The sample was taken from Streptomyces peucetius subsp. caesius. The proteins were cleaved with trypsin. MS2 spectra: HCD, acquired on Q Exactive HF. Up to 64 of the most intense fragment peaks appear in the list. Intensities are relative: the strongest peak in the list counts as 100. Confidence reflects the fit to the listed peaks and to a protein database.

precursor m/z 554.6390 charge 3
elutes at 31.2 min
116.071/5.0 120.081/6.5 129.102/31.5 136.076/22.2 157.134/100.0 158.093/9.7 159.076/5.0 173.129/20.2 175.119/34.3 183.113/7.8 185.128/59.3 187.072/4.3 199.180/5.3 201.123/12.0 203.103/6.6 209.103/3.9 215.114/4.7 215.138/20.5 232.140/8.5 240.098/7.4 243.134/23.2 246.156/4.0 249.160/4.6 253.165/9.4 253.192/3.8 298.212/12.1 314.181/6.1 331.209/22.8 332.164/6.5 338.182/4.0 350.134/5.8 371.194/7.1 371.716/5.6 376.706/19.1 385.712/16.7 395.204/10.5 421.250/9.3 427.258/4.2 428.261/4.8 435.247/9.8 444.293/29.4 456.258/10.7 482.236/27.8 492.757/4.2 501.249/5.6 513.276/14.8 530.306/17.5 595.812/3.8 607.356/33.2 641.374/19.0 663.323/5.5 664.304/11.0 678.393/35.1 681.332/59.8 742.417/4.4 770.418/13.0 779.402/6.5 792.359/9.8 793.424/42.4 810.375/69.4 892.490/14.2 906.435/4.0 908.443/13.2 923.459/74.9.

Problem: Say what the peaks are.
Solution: y1 at 175.119; y2 at 232.140; y3 at 331.209; y4 at 444.293; y5 at 607.356; y6 at 678.393; y7 at 793.424; y8 at 892.490; b4 at 456.258; b5 at 513.276; b6 at 641.374; b7 at 770.418; b7++ at 385.712; b8++ at 435.247; b9++ at 492.757; y1-NH3 at 158.093; y2-NH3 at 215.114; y3-NH3 at 314.181; b2-NH3 at 253.165; b7-H2O++ at 376.706; a4 at 428.261; a7 at 742.417; internal DAY at 350.134; immonium Y at 136.076

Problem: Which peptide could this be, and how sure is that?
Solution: LRGEGKEVDAYIVGR
Reliability: confident, 99%
Likely co-fragmented peptide: AILEQASGYR (2+), giving b2 at 185.128; b3 at 298.212; y2 at 338.182; y3 at 395.204; b4 at 427.258; y4 at 482.236; y6 at 681.332; y7 at 810.375; y8 at 923.459